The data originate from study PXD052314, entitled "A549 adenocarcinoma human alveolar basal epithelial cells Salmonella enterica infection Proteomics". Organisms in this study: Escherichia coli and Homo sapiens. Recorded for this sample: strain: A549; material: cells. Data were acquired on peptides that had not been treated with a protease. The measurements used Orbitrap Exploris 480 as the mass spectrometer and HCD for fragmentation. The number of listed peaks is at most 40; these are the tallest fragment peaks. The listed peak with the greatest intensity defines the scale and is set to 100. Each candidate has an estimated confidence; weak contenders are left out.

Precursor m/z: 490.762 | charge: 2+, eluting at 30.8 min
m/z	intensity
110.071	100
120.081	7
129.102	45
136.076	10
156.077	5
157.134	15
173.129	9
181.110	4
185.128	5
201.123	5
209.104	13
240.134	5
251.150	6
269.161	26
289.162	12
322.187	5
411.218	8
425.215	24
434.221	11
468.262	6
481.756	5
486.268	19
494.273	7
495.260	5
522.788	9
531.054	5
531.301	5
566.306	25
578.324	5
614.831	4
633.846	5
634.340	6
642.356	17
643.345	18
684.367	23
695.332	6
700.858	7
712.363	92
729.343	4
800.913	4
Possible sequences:
- RDLTPEHL: fairly confident
PTMs: none; Chemical formula: C42H69N13O14; Calculated mass: 979.5087 Da; Bonds covered: 3 of 7; Protein: m7GpppX diphosphatase (DCPS, Q96C86); Position in protein: 231-238; Protein's organism: Homo sapiens; Order not fixed by the main ion series: R1-T4, P5-E6
Peak identities: Imm-H at 110.071; y2-H2O at 251.150; y2 at 269.161; b7^2 at 425.215; b4-H2O at 468.262; p-H2O^2 at 481.756; b4 at 486.268; y4 at 495.260; a6 at 684.367; b6-NH3 at 695.332; b6 at 712.363